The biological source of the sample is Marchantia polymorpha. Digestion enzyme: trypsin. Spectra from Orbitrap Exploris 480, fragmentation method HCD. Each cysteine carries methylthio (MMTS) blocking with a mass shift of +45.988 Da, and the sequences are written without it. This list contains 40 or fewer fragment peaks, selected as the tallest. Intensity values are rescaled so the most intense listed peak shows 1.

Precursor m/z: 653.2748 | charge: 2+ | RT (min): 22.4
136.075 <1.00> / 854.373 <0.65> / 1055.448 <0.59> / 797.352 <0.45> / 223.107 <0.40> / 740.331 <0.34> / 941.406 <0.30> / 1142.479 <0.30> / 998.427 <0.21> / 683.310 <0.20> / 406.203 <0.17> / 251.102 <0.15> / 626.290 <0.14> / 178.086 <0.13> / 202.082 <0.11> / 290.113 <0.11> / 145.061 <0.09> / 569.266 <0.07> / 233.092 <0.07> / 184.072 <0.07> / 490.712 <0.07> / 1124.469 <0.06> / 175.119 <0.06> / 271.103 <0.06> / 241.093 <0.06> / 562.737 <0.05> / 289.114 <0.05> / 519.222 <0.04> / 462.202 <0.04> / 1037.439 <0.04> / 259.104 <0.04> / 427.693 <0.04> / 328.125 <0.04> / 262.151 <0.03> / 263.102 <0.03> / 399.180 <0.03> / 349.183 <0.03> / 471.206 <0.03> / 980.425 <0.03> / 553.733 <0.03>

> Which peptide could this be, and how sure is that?
1. YSGGSGGGGGYGSSR, probability 0.99

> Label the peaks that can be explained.
175.119  y1 +R
262.151  y2 +S
349.183  y3 +S
406.203  y4 +G
569.266  y5 +Y
626.290  y6 +G
683.310  y7 +G
740.331  y8 +G
797.352  y9 +G
399.180  y9++
854.373  y10 +G
427.693  y10++
941.406  y11 +S
471.206  y11++
998.427  y12 +G
1055.448  y13 +G
1142.479  y14 +S
251.102  b2 +YS
462.202  y11-H2O++
980.425  y12-H2O
490.712  y12-H2O++
1037.439  y13-H2O
519.222  y13-H2O++
1124.469  y14-H2O
562.737  y14-H2O++
233.092  b2-H2O
290.113  b3-H2O
223.107  a2
145.061  int SG
184.072  int SGG-H2O
202.082  int SGG
259.104  int GGSG
289.114  int SGGS
136.075  imm. Y

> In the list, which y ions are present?
y1, y2, y3, y4, y5, y6, y7, y8, y9, y10, y11, y12, y13 and y14.

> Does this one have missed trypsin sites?
None present.